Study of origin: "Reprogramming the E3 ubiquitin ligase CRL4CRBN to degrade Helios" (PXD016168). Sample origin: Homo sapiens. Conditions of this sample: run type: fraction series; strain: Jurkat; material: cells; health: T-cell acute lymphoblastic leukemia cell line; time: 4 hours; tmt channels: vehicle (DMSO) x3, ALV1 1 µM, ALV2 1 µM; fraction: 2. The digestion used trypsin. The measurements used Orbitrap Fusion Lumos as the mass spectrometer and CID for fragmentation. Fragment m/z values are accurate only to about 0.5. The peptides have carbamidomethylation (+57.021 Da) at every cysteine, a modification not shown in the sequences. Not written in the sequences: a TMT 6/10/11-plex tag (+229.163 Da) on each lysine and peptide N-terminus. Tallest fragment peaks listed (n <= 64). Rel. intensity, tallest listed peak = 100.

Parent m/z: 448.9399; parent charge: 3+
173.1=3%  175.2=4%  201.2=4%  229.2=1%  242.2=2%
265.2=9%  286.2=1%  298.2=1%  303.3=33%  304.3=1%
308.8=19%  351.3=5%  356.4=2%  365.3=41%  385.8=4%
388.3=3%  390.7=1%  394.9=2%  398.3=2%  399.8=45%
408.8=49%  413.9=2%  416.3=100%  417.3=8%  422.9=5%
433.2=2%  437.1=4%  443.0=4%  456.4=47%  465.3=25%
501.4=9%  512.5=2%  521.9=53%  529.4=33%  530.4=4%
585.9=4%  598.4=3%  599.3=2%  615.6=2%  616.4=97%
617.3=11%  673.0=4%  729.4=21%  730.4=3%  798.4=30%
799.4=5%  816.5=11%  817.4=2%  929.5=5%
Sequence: SAIDISILQR (confidence 0.99)
Molecular formula: C56[13C]4H106N15[15N]O18; Monoisotopic mass: 1343.7976 Da; Error: +0.2 ppm; Backbone bonds with an ion: 7 of 9; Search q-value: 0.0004; From protein: Engulfment and cell motility protein 1 (ELMO1, Q92556); Residues: 191-200; Taxon: Homo sapiens; Residues whose order the peaks leave open: S1-A2, D4-I5
Assigned peaks: y1 175.2 | y4++ 265.2 | y2 303.3 | y5++ 308.8 | y6++ or b5++ 365.3 | b2 388.3 | b6-H2O++ 399.8 | b6++ 408.8 | y3 416.3 | y3 M+1 417.3 | y7++ 422.9 | precursor-H2O+++ 443.0 | b7-H2O++ 456.4 | b7++ 465.3 | b3 501.4 | b8++ 521.9 | y4 529.4 | y4 M+1 530.4 | b9++ 585.9 | y5 or b4 616.4 | b5 or y6 729.4 | b6 816.5 | b6 M+1 817.4 | b7 929.5